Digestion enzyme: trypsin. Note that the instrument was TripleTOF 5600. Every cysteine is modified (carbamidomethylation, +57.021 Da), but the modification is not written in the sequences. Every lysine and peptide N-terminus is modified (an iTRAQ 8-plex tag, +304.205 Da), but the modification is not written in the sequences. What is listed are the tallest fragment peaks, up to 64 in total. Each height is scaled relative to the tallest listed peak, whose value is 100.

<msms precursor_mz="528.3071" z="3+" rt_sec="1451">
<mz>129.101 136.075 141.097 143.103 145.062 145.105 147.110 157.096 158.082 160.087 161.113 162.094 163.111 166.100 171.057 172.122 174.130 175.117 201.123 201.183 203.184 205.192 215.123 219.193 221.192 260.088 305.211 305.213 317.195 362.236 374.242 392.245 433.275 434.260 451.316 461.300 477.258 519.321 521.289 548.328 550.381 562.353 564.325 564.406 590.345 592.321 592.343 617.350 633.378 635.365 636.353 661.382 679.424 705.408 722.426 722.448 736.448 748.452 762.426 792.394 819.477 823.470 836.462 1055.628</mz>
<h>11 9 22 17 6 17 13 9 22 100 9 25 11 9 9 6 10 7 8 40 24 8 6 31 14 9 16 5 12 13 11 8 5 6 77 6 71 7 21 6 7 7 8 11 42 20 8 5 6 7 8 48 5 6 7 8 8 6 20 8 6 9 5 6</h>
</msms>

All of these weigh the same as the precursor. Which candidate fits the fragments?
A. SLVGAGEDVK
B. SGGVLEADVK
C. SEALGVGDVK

SEALGVGDVK, listed as C.

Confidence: confident, 99%
Fragment assignments: {"y1 +K": 451.316, "y2 +V": 550.381, "y4 +GD": 722.426, "b1 +S": 392.245, "b2 +E": 521.289, "b3 +A": 592.321, "b4 +L": 705.408, "b5 +G": 762.426, "a3": 564.325, "whole tag": 305.211}